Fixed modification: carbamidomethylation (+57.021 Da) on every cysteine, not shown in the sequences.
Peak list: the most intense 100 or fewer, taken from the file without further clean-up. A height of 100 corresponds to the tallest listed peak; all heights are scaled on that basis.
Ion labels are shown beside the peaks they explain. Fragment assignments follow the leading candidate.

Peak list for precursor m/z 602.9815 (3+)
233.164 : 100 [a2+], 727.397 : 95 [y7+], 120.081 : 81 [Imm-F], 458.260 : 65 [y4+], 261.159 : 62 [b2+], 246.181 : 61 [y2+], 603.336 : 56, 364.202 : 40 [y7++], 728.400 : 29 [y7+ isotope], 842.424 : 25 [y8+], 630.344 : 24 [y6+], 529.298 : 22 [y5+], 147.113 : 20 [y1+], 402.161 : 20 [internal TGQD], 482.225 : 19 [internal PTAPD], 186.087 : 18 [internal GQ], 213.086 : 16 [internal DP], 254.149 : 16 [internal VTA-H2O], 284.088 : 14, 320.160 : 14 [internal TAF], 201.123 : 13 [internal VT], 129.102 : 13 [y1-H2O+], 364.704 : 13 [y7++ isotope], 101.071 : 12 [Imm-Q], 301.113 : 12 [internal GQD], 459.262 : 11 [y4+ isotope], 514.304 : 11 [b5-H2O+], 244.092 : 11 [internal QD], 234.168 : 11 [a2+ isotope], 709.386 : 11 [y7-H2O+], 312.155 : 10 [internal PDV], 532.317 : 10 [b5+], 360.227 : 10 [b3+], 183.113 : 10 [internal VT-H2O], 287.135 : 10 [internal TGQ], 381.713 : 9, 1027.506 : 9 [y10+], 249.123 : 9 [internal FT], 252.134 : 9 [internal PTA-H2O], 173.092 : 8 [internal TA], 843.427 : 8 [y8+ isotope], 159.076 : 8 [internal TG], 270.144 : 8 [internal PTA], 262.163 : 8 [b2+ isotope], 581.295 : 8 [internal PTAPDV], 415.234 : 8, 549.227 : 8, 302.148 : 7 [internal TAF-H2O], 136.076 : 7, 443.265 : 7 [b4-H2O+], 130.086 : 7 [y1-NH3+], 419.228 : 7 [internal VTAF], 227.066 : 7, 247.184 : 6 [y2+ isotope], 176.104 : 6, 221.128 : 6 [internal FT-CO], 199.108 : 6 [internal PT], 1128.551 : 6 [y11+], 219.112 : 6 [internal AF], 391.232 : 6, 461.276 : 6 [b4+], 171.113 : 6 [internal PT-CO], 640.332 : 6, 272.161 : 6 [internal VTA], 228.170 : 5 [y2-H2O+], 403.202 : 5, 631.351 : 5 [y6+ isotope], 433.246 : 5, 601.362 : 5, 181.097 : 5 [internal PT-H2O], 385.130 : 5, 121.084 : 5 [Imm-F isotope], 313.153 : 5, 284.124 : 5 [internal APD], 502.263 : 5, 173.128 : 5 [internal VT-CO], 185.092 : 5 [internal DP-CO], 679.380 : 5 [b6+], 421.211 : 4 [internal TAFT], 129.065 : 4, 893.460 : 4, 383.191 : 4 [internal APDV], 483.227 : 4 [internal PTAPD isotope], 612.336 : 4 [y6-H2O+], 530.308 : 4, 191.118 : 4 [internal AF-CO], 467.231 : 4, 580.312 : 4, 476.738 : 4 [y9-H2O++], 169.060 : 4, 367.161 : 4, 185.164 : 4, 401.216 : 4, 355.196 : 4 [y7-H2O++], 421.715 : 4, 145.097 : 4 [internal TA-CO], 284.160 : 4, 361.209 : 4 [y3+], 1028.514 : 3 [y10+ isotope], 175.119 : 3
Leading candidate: FIVTAFTGQDPTAPDVK - firm
Modifications: none; Chemical formula: C83H127N19O26; Backbone bonds with an ion: 14 of 16; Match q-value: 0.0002; Stretches of unproven order: F1-I2, G8-Q9

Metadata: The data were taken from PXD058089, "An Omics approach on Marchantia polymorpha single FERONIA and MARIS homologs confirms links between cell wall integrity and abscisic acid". The sample analysed here came from Marchantia polymorpha. The sample: run type: fraction series; material: thallus with rhizoids; pooled conditions: Tak-1, Tak-2, Mpfer-1, Mpmri-1; extract: strong cation exchange fractionation; fraction: SCX fraction 6. Digestion was done with trypsin. The peptide ions were fragmented by HCD; the mass spectrometer was Q Exactive Plus.